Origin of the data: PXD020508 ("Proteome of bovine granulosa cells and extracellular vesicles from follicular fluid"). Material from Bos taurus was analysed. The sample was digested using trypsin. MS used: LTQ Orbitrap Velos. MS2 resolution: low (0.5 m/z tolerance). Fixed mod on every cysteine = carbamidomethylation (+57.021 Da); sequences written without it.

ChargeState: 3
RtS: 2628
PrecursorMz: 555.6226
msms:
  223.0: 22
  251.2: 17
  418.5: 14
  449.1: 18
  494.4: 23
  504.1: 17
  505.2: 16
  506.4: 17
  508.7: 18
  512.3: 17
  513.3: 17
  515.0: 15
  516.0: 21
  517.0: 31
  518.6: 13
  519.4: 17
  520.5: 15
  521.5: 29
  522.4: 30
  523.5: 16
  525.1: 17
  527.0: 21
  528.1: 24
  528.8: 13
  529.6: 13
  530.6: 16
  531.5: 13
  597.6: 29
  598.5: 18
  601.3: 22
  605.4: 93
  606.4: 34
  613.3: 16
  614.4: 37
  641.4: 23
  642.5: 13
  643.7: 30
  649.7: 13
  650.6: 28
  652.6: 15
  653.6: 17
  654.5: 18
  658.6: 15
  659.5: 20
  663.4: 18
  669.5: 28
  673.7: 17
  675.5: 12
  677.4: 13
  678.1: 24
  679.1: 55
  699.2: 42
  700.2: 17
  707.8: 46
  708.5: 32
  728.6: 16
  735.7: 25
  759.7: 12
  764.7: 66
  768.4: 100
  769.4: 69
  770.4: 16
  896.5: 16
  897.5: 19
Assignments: 605.4 (y_5), 768.4 (y_6), 896.5 (y_7), 707.8 (y_11++), 764.7 (y_12++), 251.2 (b_2), 641.4 (b_5), 897.5 (b_7), 613.3 (a_5), 606.4 (y_5 isotope), 642.5 (b_5 isotope)
Interpretation: HIENFQKYGPIYR (confidence 0.99)
PTMs: none
Precursor error: -0.7 ppm
Share of listed intensity explained: 28%
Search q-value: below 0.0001
Residues whose order the peaks leave open: E3-F5, G9-R13